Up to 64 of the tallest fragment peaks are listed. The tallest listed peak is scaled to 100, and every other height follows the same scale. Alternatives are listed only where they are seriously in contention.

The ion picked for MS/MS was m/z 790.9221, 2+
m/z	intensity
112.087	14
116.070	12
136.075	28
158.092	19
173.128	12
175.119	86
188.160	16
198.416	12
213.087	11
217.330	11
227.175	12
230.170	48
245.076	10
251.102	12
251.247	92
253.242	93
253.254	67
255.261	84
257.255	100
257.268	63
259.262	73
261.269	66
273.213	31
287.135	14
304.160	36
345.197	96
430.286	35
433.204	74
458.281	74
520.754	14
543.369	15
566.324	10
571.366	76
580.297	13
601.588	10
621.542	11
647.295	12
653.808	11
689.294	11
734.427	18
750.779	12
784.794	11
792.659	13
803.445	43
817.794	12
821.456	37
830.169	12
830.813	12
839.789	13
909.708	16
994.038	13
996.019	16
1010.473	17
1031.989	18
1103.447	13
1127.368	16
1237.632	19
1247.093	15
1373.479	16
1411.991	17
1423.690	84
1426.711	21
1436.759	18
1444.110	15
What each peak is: 175.119 (y(1)) | 304.160 (y(2)) | 433.204 (y(3)) | 647.295 (y(5)) | 1010.473 (y(8)) | 345.197 (b(1)) | 458.281 (b(2)) | 571.366 (b(3)) | 734.427 (b(4)) | 821.456 (b(5)) | 158.092 (y(1)-NH3) | 287.135 (y(2)-NH3) | 803.445 (b(5)-H2O) | 430.286 (a(2)) | 543.369 (a(3)) | 112.087 (imm R-NH3) | 136.075 (imm Y) | 230.170 (cleaved tag)
Match: [+229.1629]-DLIYSIVDEER
Confidence: 99%
Not ruled out: -
Modifications: a TMT 6/10/11-plex tag on the N-terminus
Mass error: +0.0 ppm
Intensity explained: 37%
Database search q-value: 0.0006
From protein: Otoferlin (MGAL_10B040737, A0A8B6H4B4)
Location: 514-524
Protein's organism: Mytilus galloprovincialis
Neutral mass: 1579.830 Da
Residues whose order the peaks leave open: V7-D8

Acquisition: Source species: Mytilus galloprovincialis. Recorded for this sample: material: oocytes; multiplexed conditions: seawater control, DMSO 1.5 M, ethylene glycol 1.5 M, each cryoprotectant with flash freezing or monitored slow freezing; fraction: 3. The protease used was trypsin. Instrument used: LTQ Orbitrap Elite.